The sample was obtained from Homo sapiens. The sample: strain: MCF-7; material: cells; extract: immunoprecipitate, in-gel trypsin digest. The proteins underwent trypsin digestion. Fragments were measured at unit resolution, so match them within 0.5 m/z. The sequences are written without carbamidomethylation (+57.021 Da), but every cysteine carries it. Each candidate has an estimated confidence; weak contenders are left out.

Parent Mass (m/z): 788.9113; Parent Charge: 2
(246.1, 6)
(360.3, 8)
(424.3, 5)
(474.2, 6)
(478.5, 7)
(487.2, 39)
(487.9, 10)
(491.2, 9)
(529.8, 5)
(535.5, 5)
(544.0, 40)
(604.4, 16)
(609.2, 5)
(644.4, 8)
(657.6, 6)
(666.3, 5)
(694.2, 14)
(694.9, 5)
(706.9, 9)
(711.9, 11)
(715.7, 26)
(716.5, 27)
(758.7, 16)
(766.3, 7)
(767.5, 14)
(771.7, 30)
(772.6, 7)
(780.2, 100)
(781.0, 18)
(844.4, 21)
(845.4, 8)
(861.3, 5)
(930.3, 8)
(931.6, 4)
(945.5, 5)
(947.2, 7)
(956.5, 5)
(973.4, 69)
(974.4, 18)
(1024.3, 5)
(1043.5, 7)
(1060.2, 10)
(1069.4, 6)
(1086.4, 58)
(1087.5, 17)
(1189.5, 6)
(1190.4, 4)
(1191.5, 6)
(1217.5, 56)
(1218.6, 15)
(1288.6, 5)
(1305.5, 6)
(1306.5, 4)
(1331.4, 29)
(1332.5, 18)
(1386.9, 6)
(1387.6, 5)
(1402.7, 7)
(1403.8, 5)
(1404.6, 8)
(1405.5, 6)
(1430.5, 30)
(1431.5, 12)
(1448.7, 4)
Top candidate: [+26.0157]-QLREYQELMNVK - very likely, 85%
PTMs: an acetaldehyde adduct on the N-terminus
Mass error: +0.1 ppm
Explained intensity: 73%
Bond coverage: 10 of 11
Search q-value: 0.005
From protein: Keratin, type II cytoskeletal 8 (KRT8, P05787)
Location: 370-381
Organism: Homo sapiens
Residues whose order the peaks leave open: L2-R3
Matched peaks: 246.1 is y2, 360.3 is y3, 424.3 is b3, 474.2 is y4-NH3, 487.2 is b7 2+, 491.2 is y4, 544.0 is b8 2+, 604.4 is y5, 711.9 is y11 2+, 715.7 is b11 2+, 716.5 is b5, 780.2 is p-H2O 2+, 844.4 is b6, 845.4 is b6 13C, 861.3 is y7, 956.5 is b7-NH3, 973.4 is b7, 974.4 is b7 13C, 1024.3 is y8, 1069.4 is b8-NH3, 1086.4 is b8, 1087.5 is b8 13C, 1189.5 is a9, 1217.5 is b9, 1218.6 is b9 13C, 1331.4 is b10, 1332.5 is b10 13C, 1402.7 is a11, 1404.6 is y11-H2O, 1405.5 is y11-H2O 13C, 1430.5 is b11, 1431.5 is b11 13C